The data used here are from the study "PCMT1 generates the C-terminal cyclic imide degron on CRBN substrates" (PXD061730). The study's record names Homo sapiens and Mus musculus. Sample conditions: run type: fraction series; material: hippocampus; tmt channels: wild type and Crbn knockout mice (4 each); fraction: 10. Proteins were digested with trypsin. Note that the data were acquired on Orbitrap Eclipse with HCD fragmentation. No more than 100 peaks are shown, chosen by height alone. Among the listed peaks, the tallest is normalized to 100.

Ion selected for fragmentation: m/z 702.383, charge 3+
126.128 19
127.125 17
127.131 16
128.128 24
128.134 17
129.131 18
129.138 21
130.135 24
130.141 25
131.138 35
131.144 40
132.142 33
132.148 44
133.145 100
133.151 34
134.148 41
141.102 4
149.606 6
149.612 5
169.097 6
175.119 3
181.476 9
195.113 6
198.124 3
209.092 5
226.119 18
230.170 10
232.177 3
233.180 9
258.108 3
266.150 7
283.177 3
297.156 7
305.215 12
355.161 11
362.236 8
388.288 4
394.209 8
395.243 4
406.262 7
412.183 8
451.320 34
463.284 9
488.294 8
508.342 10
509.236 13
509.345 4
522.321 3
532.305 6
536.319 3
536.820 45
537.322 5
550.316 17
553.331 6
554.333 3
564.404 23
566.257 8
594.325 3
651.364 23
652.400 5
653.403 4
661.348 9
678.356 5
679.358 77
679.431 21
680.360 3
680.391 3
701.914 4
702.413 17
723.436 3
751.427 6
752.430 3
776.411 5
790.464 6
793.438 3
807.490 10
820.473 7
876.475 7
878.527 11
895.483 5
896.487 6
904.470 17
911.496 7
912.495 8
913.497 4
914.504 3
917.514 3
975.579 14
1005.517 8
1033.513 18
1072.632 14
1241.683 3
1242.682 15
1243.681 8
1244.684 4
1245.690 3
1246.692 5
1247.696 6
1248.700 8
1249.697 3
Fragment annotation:
* 451.32 = y1+ +K(+304.21)
* 564.40 = y2+ +L
* 679.43 = y3+ +D
* 807.49 = y4+ +Q
* 878.53 = y5+ +A
* 975.58 = y6+ +P
* 488.29 = y6++
* 1072.63 = y7+ +P
* 536.82 = y7++
* 362.24 = b1+ +(+304.21)-G
* 463.28 = b2+ +T
* 550.32 = b3+ +S
* 679.36 = b4+ +E
* 776.41 = b5+ +P
* 904.47 = b6+ +Q
* 1033.51 = b7+ +E
* 790.46 = y4-NH3+
* 395.24 = y4-H2O++
* 532.31 = b3-H2O+
* 661.35 = b4-H2O+
* 522.32 = a3+
* 651.36 = a4+
* 876.48 = a6+
* 1005.52 = a7+
* 141.10 = internal PA-CO
* 169.10 = internal PA
* 195.11 = internal PP
* 198.12 = internal PQ-CO
* 226.12 = internal PQ
* 258.11 = internal QE
* 266.15 = internal PPA
* 297.16 = internal PAQ
* 355.16 = internal EPQ
* 394.21 = internal PPAQ
* 412.18 = internal PAQD
* 509.24 = internal PPAQD
* 305.22 = whole tag
* 126.13 = tag reporter
* 127.13 = tag reporter
* 127.13 = tag reporter
* 128.13 = tag reporter
* 128.13 = tag reporter
* 129.13 = tag reporter
* 129.14 = tag reporter
* 130.14 = tag reporter
* 130.14 = tag reporter
* 131.14 = tag reporter
* 131.14 = tag reporter
* 132.14 = tag reporter
* 132.15 = tag reporter
* 133.15 = tag reporter
* 133.15 = tag reporter
* 134.15 = tag reporter
* 537.32 = y7++ isotope
* 680.36 = b4+ isotope
Best match: (+304.21)-GTSEPQEPPAQDLK(+304.21) (99%)
Theoretical neutral mass: 2104.1297 Da; Bond coverage: 13 of 13; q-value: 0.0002; Order taken from the database: none
Another precursor seems to contribute: (+304.21)-TFVAGDGK(+304.21) [z=2] - y2+ 508.34, b2+ 553.33, b3+ 652.40, y4+ 680.39, b4+ 723.44, y5+ 751.43, b6+ 895.48